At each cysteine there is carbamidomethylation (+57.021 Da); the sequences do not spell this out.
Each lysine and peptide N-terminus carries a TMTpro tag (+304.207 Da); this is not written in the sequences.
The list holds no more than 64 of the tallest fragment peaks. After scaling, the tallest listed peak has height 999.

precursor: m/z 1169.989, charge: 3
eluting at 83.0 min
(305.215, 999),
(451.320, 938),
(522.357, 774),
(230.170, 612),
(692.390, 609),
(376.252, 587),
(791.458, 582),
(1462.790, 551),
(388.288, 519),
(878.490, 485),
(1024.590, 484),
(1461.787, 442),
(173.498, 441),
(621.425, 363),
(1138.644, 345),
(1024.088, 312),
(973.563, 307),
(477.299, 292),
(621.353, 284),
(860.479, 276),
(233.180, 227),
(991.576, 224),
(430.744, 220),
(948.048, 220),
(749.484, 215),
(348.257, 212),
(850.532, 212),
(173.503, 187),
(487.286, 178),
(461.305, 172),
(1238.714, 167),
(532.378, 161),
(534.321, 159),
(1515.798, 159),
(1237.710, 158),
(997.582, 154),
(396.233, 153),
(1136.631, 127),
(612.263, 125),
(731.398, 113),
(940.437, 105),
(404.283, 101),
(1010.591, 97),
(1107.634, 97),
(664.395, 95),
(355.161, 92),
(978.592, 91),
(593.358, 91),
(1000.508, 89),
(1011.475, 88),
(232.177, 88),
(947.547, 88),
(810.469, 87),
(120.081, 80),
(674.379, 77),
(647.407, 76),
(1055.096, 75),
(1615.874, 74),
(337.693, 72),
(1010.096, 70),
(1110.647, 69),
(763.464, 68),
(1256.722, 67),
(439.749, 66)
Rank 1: ATGSAVSIFVYDVKPGAEEQTQVAK
Confidence: almost certain
Modifications: only the fixed ones; Matched intensity: 73%; Protein match: N-terminal kinase-like protein (Scyl1, Q5M9F8); Location: 38-62; Neutral mass: 3506.945 Da; Residues whose order the peaks leave open: Y11-D12, P15-E18
Labelled peaks: 305.215 cleaved tag, 451.320 y1+, 522.357 y2+, 692.390 b5+, 376.252 b1+, 791.458 b6+, 1462.790 y11+ isotope, 878.490 b7+, 1024.590 b14++ isotope, 1461.787 y11+, 621.425 y3+, 1138.644 b9+, 1024.088 b14++, 973.563 b8-H2O+, 477.299 b2+, 621.353 b4+, 860.479 b7-H2O+, 991.576 b8+, 749.484 y4+, 348.257 a1+, 850.532 y5+, 1238.714 b10+ isotope, 532.378 int(VK), 534.321 b3+, 1515.798 b12+, 1237.710 b10+, 612.263 int(PGAEEQ), 731.398 y11++, 1107.634 y7+, 664.395 a5+, 355.161 int(PGAE), 978.592 y6+, 593.358 a4+, 947.547 y12++, 810.469 int(YDVK), 120.081 imm(F), 674.379 b5-H2O+, 647.407 int(DVK), 1110.647 a9+, 763.464 a6+

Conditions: The sample is from Rattus norvegicus. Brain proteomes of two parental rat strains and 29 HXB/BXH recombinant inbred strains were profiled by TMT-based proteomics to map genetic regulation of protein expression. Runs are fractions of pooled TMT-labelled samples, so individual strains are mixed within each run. Recorded for this sample: material: whole brain. Cleavage enzyme: trypsin. Fragmentation: HCD; instrument: Orbitrap Fusion.